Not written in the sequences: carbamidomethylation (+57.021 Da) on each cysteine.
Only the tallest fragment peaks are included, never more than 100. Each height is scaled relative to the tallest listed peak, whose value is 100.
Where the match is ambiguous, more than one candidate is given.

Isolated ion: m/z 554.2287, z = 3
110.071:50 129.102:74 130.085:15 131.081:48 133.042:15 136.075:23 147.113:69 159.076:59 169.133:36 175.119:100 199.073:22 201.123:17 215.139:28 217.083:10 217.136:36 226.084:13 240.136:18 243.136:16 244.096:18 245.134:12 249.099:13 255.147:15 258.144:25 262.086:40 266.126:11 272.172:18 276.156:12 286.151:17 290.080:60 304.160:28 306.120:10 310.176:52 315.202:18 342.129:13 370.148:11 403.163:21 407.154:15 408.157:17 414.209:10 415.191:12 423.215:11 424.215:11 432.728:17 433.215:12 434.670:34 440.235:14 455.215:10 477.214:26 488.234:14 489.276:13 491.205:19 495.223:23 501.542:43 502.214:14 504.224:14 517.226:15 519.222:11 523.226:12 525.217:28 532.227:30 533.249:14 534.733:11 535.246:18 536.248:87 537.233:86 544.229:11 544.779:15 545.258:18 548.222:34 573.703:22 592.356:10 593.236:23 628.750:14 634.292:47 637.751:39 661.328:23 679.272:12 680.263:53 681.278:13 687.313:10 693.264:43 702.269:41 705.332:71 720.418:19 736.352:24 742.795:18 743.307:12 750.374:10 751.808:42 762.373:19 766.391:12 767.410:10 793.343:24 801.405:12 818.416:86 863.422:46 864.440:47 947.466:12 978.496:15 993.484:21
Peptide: SAVEKGEELSCEER with a calcium ion in place of two protons (+37.947 Da); the site is not settled, good, 90%
Source protein: 14-3-3 protein sigma (SFN, Q0VC36); Taxon: Bos taurus
Peaks accounted for: {"y1 +R": 175.119, "y2 +E": 304.160, "y4 +CE": 593.236, "y5 +S": 680.263, "y6 +L": 793.343, "y9++ +GE(ca)E": 573.703, "y10++ +K": 637.751, "y11++ +E": 702.269, "y12++ +V": 751.808, "y12+++": 501.542, "y13+++ +A": 525.217, "b2 +SA": 159.076, "b3 +V": 258.144, "b7++": 370.148, "b8++ +E": 434.670, "b9++ +L": 491.205, "b10++ +S": 534.733, "b12++ +CE": 679.272, "y2-H2O": 286.151, "y3-H2O": 415.191, "y10-H2O++": 628.750, "y11-H2O++": 693.264, "y12-H2O++": 742.795, "y12-NH3++": 743.307, "b3-H2O": 240.136, "a2": 131.081, "prec-H2O+++": 548.222, "imm C(cam)": 133.042}

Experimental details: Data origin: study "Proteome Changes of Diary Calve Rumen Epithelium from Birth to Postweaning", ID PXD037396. The biological material was derived from Bos taurus. Sample conditions: strain: Holstein; material: rumen epithelium. Digestion protease: trypsin. Acquired on Q Exactive HF with HCD.